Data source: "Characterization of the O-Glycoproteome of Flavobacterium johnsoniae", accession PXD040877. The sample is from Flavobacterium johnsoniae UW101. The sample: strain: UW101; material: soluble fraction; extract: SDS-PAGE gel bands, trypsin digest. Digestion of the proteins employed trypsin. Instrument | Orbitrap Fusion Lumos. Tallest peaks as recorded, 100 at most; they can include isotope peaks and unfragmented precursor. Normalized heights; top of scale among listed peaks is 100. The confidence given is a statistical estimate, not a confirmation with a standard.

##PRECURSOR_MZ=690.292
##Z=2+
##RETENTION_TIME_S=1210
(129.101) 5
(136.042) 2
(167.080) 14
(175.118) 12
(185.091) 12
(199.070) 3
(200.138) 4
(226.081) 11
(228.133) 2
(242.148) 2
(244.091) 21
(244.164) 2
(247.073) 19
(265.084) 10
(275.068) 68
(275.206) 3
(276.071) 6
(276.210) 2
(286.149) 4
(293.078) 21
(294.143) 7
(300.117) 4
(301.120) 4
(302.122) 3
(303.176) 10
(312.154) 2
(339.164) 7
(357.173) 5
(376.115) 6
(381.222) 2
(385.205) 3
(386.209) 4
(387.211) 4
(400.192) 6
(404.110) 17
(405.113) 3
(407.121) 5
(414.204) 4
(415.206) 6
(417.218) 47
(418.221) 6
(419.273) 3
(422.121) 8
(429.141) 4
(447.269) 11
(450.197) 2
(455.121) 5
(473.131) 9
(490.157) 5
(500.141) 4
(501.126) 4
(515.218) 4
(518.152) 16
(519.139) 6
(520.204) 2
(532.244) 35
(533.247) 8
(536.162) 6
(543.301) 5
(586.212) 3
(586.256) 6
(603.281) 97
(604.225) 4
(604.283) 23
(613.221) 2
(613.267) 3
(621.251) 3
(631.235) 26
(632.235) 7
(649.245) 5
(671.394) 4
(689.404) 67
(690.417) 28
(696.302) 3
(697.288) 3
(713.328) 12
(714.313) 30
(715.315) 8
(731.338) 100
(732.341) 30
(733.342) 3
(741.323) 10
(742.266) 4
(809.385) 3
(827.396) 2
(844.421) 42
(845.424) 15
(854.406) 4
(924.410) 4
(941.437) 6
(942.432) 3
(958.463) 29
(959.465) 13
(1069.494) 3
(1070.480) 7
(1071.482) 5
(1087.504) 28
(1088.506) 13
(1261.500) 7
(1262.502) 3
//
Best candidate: EM[Dioxidation]ENLQADNQR - fairly confident, 90%
Cleavages seen: 9 of 10
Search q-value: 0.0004
From protein: ATP synthase subunit b (atpF, A5FL32)
Position in protein: 59-69
Measured neutral mass: 1378.569 Da
Residues the ladder does not order: E1-M2
Explained peaks: y1+ 175.12, y2+ 303.18, y3+ 417.22, y4+ 532.24, y5+ 603.28, y6+ 731.34, y7+ 844.42, y8+ 958.46, y9+ 1087.50, b2+ 293.08, b3+ 422.12, b4+ 536.16, b5+ 649.25, y2-NH3+ 286.15, y3-NH3+ 400.19, y4-NH3+ 515.22, y5-NH3+ 586.26, y6-H2O+ 713.33, y6-NH3+ 714.31, y7-NH3+ 827.40, y7-NH3++ 414.20, y8-NH3+ 941.44, y9-H2O+ 1069.49, y9-NH3+ 1070.48, b2-H2O+ 275.07, b3-H2O+ 404.11, b4-H2O+ 518.15, b4-NH3+ 519.14, b5-H2O+ 631.24, a2+ 265.08, a5+ 621.25, internal-NL-CO 200.14, internal-EN-H2O 226.08, internal-NL 228.13, internal-LQ 242.15, internal-EN 244.09, internal-ENL-H2O 339.16, internal-ENL 357.17, internal-M[Dioxidation]EN 407.12, internal-M[Dioxidation]ENL 520.20, b2-H2O+ iso1 276.07, b3-H2O+ iso1 405.11, y3+ iso1 418.22, y4+ iso1 533.25, y5+ iso1 604.28, b5-H2O+ iso1 632.24, y6-NH3+ iso1 715.32, y6+ iso1 732.34, y6+ iso2 733.34, y7+ iso1 845.42, y8-NH3+ iso1 942.43, y8+ iso1 959.47, y9-NH3+ iso1 1071.48, y9+ iso1 1088.51